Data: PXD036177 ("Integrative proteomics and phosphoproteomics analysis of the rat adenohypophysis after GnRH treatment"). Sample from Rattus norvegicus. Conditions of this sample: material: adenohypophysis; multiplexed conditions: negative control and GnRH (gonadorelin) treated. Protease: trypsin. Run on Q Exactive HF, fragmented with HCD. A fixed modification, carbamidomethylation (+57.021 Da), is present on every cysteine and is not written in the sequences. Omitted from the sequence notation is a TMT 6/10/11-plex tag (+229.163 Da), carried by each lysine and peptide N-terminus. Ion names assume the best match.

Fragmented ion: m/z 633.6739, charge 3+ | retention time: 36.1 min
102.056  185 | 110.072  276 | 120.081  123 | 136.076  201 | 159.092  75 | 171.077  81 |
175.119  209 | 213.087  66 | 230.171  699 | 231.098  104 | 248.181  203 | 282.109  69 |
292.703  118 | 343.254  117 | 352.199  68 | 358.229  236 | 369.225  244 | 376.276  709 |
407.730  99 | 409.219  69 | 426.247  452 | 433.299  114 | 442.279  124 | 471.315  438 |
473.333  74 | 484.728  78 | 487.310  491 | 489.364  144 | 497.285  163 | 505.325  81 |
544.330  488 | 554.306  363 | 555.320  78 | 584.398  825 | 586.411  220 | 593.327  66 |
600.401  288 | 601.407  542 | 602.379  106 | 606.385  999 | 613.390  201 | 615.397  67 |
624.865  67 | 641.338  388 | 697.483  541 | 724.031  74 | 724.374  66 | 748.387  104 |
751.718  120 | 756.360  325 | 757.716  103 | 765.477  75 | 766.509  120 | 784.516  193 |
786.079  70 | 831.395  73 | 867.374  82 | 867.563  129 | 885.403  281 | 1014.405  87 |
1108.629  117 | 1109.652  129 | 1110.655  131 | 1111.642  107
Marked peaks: 175.119: y1 +R, 369.225: y3 +PP, 426.247: y4 +G, 497.285: y5 +A, 554.306: y6 +G, 641.338: y7 +S, 756.360: y8 +D, 885.403: y9 +E, 358.229: b1 +Q, 471.315: b2 +I, 584.398: b3 +L, 697.483: b4 +L, 784.516: b5 +S, 352.199: y3-NH3, 409.219: y4-NH3, 766.509: b5-H2O, 102.056: imm. E, 230.171: whole tag
Best candidate: QILLSTEEDSGAGPPR
Confidence: 99%
Mods: only the fixed ones | Matched intensity: 42% | Bonds covered: 13 of 15 | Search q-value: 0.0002 | Organism: Rattus norvegicus | Precursor neutral mass: 1898.000 Da